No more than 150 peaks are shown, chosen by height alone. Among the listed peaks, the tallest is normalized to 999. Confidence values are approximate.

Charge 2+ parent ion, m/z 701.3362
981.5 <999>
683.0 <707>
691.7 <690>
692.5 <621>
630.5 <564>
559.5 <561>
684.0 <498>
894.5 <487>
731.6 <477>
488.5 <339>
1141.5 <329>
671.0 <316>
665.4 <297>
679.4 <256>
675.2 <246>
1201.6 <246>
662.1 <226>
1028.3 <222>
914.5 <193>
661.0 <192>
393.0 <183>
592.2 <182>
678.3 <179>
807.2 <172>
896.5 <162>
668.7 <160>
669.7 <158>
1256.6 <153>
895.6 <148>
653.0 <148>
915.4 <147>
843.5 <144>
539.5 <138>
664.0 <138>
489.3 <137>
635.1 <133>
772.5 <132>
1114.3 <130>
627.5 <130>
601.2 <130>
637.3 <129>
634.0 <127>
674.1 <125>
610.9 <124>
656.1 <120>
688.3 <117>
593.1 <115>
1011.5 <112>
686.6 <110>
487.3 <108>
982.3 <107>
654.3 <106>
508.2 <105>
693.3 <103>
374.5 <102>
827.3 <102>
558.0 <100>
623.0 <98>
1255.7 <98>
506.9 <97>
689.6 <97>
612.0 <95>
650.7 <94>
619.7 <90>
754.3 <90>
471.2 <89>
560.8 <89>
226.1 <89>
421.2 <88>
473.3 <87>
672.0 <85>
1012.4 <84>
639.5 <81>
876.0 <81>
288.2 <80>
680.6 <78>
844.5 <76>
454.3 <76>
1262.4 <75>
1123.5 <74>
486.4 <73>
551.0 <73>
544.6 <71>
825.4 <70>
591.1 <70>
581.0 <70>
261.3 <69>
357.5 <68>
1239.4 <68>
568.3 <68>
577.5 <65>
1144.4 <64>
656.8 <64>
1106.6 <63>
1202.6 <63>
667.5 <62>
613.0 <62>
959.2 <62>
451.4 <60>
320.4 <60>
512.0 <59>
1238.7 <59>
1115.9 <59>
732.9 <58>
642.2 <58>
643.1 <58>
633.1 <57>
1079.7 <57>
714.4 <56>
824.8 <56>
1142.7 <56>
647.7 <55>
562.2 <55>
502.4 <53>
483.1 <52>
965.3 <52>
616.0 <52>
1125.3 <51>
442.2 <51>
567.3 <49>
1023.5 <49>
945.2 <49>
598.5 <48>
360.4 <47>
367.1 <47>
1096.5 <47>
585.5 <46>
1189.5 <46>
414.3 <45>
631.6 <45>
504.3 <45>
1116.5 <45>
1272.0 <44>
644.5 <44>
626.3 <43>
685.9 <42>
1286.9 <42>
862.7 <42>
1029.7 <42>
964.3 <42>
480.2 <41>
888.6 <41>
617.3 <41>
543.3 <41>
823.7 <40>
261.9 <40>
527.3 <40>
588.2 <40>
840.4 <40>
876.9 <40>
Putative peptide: AEGYSYTAANINK
Estimated probability: 99%
Chemical formula: C61H92N16O22 | Calculated mass: 1400.6572 Da | Mass error: +0.5 ppm | Share of listed intensity explained: 33% | Bonds covered: 10 of 12 | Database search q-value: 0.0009 | Source protein: Cytochrome c domain-containing protein (M408DRAFT_100031, A0A0C2WUY8) | Protein positions: 48-60 | Organism: Serendipita vermifera
Annotated peaks: 261.3 y2, 374.5 y3, 488.5 y4, 559.5 y5, 630.5 y6, 731.6 y7, 894.5 y8, 981.5 y9, 1201.6 y11, 421.2 b4, 508.2 b5, 772.5 b7, 843.5 b8, 914.5 b9, 1028.3 b10, 1141.5 b11, 1255.7 b12, 471.2 y4-17, 754.3 b7-18, 825.4 b8-18, 1011.5 b10-17, 1123.5 b11-18, 480.2 a5, 489.3 y4+i, 631.6 y6+i, 844.5 b8+i, 895.6 y8+i, 982.3 y9+i, 1012.4 b10-17+i, 1202.6 y11+i

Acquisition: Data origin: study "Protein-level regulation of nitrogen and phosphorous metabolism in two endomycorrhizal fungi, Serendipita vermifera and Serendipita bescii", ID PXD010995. Species sampled: Serendipita vermifera MAFF 305830. Experimental condition: method: 2D LC-MS/MS, LTQ Orbitrap. Digestion: trypsin. Fragment m/z values are accurate only to about 0.5.